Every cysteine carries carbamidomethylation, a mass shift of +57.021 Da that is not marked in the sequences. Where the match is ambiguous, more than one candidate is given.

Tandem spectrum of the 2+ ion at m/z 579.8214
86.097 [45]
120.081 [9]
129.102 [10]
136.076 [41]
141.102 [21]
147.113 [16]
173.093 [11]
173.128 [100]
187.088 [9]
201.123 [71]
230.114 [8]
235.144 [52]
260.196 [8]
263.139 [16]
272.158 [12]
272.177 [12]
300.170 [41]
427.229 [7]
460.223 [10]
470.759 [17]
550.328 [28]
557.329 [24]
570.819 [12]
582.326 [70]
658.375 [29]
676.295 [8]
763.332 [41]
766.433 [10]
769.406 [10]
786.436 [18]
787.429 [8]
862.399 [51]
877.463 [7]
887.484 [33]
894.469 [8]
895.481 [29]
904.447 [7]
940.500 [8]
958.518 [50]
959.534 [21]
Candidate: SLATQTPEALK
Estimated confidence: 0.99
Molecular formula: C50H87N13O18; Theoretical neutral mass: 1157.6292 Da; Precursor mass error: -0.8 ppm; Share of listed intensity explained: 49%; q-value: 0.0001; Residues the ladder does not order: S1-L2, P7-A9
Assigned peaks:
86.097 imm L/I
129.102 y1-H2O
147.113 y1
173.093 int(AT)
173.128 a2
201.123 b2
230.114 int(TQ)
260.196 y2
272.158 b3
470.759 y9-H2O 2+
557.329 y5
570.819 p-H2O 2+
658.375 y6
769.406 y7-NH3
786.436 y7
887.484 y8
940.500 y9-H2O
958.518 y9

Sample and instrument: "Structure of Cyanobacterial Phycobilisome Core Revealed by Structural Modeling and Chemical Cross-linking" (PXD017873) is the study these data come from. Source organism: Synechocystis sp. PCC 6803 substr. GT-S. The sample: treatment: BS3 chemical cross-linking. The proteins underwent trypsin digestion. These spectra were measured on Q Exactive HF.